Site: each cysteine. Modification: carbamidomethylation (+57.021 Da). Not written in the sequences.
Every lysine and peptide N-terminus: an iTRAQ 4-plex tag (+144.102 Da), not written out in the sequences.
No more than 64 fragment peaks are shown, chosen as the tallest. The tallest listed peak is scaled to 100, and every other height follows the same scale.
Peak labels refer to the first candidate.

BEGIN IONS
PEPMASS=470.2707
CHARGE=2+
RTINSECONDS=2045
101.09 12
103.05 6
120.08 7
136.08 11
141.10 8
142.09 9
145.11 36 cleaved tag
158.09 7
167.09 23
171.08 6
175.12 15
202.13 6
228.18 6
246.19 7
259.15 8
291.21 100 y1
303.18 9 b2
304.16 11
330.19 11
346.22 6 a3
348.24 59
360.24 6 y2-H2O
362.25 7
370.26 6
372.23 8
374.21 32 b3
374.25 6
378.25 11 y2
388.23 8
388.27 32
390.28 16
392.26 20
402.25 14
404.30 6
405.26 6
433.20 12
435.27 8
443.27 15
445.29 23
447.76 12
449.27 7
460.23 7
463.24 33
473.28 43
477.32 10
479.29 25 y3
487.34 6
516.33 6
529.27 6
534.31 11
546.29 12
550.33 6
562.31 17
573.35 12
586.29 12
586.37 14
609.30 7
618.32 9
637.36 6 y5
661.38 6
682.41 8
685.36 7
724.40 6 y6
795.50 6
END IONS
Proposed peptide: ASASTSK
Match probability: 0.99
Elemental formula: C33[13C]6H70N10[15N]2O14; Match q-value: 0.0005; Measured neutral mass: 938.527 Da

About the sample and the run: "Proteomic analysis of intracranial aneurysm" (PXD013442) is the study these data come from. Sample origin: Homo sapiens. The sample: material: brain vessel tissue; groups in itraq mix: control and three intracranial aneurysm subgroups (pooled). Peptides were produced with trypsin as the protease. The peptide ions were fragmented by HCD; the mass spectrometer was LTQ Orbitrap.